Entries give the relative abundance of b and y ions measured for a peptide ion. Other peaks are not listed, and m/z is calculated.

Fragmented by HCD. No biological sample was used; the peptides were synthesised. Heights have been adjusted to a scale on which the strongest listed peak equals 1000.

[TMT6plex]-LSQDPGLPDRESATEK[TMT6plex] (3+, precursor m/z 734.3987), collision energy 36
BEGIN PEAKS
343.254/60 "b(1)"
376.276/60 "y(1)"
430.286/30 "b(2)"
505.318/20 "y(2)"
525.293/110 "y(7)(2+)"
558.345/30 "b(3)"
606.366/30 "y(3)"
631.333/30 "y(9)(2+)"
673.372/630 "b(4)"
677.403/20 "y(4)"
716.386/10 "y(11)(2+)"
764.435/70 "y(5)"
764.912/1000 "y(12)(2+)"
827.446/40 "b(6)"
893.478/30 "y(6)"
929.971/40 "y(15)(2+)"
940.530/50 "b(7)"
1152.610/20 "b(9)"
END PEAKS

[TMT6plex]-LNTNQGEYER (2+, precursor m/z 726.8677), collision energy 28
BEGIN PEAKS
175.119/1000 "y(1)"
304.162/50 "y(2)"
343.254/630 "b(1)"
457.297/220 "b(2)"
467.225/600 "y(3)"
558.345/140 "b(3)"
653.289/90 "y(5)"
672.388/170 "b(4)"
781.348/90 "y(6)"
800.446/180 "b(5)"
857.468/80 "b(6)"
895.390/100 "y(7)"
986.510/450 "b(7)"
1110.481/320 "y(9)"
1149.574/90 "b(8)"
1278.616/240 "b(9)"
END PEAKS

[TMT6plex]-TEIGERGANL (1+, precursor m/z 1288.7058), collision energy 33
BEGIN PEAKS
331.218/120 "b(1)"
460.260/440 "b(2)"
530.305/660 "y(5)"
573.345/380 "b(3)"
630.366/150 "b(4)"
659.347/70 "y(6)"
716.369/200 "y(7)"
759.409/390 "b(5)"
829.453/1000 "y(8)"
915.510/650 "b(6)"
958.495/90 "y(9)"
972.531/90 "b(7)"
1043.568/80 "b(8)"
1157.611/360 "b(9)"
END PEAKS

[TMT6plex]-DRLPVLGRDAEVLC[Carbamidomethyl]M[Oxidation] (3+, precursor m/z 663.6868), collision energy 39
BEGIN PEAKS
166.053/370 "y(1)"
251.153/290 "b(2)(2+)"
326.084/290 "y(2)"
345.197/220 "b(1)"
462.297/50 "b(6)(2+)"
501.298/100 "b(2)"
568.859/60 "b(8)(2+)"
626.372/200 "b(9)(2+)"
661.891/50 "b(10)(2+)"
726.412/1000 "b(11)(2+)"
775.946/390 "b(12)(2+)"
810.503/140 "b(5)"
832.488/230 "b(13)(2+)"
912.504/40 "b(14)(2+)"
END PEAKS

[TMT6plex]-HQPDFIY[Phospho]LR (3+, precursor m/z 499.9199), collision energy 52
BEGIN PEAKS
175.119/560 "y(1)"
184.118/280 "b(1)(2+)"
248.147/90 "b(2)(2+)"
288.203/140 "y(2)"
354.187/30 "b(4)(2+)"
367.229/1000 "b(1)"
495.288/200 "b(2)"
531.233/240 "y(3)"
644.317/140 "y(4)"
707.367/40 "b(4)"
791.385/80 "y(5)"
906.412/30 "y(6)"
END PEAKS

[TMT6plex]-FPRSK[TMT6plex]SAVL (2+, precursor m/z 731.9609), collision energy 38
BEGIN PEAKS
132.102/20 "y(1)"
231.170/90 "y(2)"
377.239/910 "b(1)"
474.291/20 "b(2)"
537.845/140 "b(5)(2+)"
543.845/460 "y(8)(2+)"
581.361/240 "b(6)(2+)"
616.879/1000 "b(7)(2+)"
630.393/180 "b(3)"
666.414/990 "b(8)(2+)"
746.497/90 "y(5)"
833.529/190 "y(6)"
1086.683/360 "y(8)"
1232.752/30 "b(7)"
END PEAKS

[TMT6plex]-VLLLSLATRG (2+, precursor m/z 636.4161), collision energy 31
BEGIN PEAKS
329.239/1000 "b(1)"
404.225/80 "y(4)"
442.323/480 "b(2)"
517.309/50 "y(5)"
555.407/490 "b(3)"
598.900/790 "b(9)(2+)"
604.341/310 "y(6)"
668.491/340 "b(4)"
717.425/480 "y(7)"
755.523/390 "b(5)"
830.509/470 "y(8)"
868.607/180 "b(6)"
939.644/250 "b(7)"
943.594/880 "y(9)"
1040.692/80 "b(8)"
END PEAKS

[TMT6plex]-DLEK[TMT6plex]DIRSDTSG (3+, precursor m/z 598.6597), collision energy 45
BEGIN PEAKS
163.071/160 "y(2)"
264.119/30 "y(3)"
345.197/490 "b(1)"
458.281/140 "b(2)"
472.794/130 "b(4)(2+)"
530.308/1000 "b(5)(2+)"
586.850/90 "b(6)(2+)"
587.324/170 "b(3)"
622.279/40 "y(6)"
725.391/50 "y(11)(2+)"
735.363/480 "y(7)"
850.390/20 "y(8)"
END PEAKS

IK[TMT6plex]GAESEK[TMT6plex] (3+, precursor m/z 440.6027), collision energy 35
BEGIN PEAKS
236.178/170 "b(2)(2+)"
264.689/220 "b(3)(2+)"
296.679/30 "y(3)(2+)"
376.276/1000 "y(1)"
471.349/180 "b(2)"
505.318/410 "y(2)"
528.371/470 "b(3)"
592.350/930 "y(3)"
599.408/210 "b(4)"
603.858/280 "y(7)(2+)"
721.393/370 "y(4)"
728.450/40 "b(5)"
849.452/60 "y(6)"
END PEAKS